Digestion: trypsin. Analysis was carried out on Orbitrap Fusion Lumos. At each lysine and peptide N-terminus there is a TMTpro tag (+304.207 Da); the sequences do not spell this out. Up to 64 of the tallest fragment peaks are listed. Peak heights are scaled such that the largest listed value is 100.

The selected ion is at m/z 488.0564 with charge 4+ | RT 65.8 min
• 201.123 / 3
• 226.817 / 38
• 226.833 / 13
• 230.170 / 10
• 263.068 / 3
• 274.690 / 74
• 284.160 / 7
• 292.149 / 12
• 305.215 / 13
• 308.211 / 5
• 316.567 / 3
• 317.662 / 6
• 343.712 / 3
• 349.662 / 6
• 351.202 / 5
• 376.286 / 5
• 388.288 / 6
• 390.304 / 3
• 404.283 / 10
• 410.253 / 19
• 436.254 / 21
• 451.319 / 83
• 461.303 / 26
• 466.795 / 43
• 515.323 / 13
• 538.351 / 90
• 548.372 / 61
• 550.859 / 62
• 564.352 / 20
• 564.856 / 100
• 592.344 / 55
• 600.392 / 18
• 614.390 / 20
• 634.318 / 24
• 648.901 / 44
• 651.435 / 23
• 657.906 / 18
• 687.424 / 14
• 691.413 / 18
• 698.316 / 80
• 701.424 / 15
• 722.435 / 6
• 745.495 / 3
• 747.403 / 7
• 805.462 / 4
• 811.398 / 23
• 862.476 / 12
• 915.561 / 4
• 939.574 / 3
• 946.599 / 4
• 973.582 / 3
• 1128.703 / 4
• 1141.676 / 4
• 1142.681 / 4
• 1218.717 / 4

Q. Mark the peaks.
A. {"451.319": "y(1) +K", "548.372": "y(2) +P", "274.690": "y(2)²⁺", "722.435": "y(4) +SS", "410.253": "b(5)²⁺", "466.795": "b(6)²⁺ +I", "515.323": "b(7)²⁺ +P", "1128.703": "b(8) +V", "564.856": "b(8)²⁺", "614.390": "b(9)²⁺ +V", "657.906": "b(10)²⁺ +S", "701.424": "b(11)²⁺ +S", "915.561": "b(6)-NH3", "648.901": "b(10)-H2O²⁺", "201.123": "int SI", "305.215": "whole tag"}

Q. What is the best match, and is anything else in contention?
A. SASIRIPVVSSPK
Match confidence: 0.99

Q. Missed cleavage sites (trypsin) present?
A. Uncut after R5; total 1.